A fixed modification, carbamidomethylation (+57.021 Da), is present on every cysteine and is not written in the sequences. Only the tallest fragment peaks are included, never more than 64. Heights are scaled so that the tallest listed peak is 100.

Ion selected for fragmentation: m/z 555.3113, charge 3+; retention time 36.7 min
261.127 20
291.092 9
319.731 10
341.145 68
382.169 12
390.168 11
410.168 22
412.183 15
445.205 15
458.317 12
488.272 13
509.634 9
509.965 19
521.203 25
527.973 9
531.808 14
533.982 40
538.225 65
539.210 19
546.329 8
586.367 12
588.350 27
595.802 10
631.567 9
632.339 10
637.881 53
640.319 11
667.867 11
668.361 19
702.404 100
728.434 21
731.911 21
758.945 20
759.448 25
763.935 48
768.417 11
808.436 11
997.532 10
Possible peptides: unassigned
Measured neutral mass: 1662.912 Da

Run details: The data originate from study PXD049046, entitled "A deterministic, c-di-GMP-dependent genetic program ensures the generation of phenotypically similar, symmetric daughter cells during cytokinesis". Origin (species): Myxococcus xanthus. Conditions of this sample: material: cells; treatment: biotin 100 µM and cephalexin 35 µg/ml; time: 4 h; medium: 1% CTT liquid medium; extract: streptavidin enrichment of biotinylated proteins, on-bead tryptic digest. Protease: trypsin. The instrument in this experiment was Orbitrap Exploris 480; ions were fragmented by HCD.